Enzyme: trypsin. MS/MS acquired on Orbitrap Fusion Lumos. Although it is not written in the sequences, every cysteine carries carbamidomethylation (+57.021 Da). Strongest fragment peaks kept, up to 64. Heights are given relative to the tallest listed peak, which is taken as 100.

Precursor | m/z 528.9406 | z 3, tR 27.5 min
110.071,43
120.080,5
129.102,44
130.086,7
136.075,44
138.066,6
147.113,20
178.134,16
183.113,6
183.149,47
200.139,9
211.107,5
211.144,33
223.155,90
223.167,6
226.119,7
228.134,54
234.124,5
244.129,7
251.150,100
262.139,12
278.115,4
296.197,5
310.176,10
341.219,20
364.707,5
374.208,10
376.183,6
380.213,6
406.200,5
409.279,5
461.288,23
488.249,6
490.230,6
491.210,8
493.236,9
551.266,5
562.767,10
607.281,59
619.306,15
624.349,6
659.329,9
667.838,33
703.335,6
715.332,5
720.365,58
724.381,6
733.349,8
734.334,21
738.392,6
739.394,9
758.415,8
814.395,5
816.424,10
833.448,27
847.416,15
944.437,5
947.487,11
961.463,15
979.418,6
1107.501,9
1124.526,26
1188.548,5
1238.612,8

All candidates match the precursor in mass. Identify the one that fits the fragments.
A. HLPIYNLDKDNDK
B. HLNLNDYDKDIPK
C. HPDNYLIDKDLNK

Best fit: A

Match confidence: 99%
Labelled peaks: immonium H (110.071), y1-H2O (129.102), y1-NH3 (130.086), immonium Y (136.075), y1 (147.113), internal LP-CO (183.149), internal NL-CO (200.139), internal LP (211.144), a2 (223.155), internal NL (228.134), y2-H2O (244.129), b2 (251.150), y2 (262.139), internal YN (278.115), internal PIY (374.208), y3 (376.183), b4 (461.288), internal PIYN (488.249), y4 (491.210), y9 2+ (562.767), y5 (619.306), b5 (624.349), y11-NH3 2+ (659.329), y11 2+ (667.838), y12 2+ (724.381), y6 (734.334), b6 (738.392), y7 (847.416), y8-NH3 (944.437), y8 (961.463), y9-NH3 (1107.501), y9 (1124.526)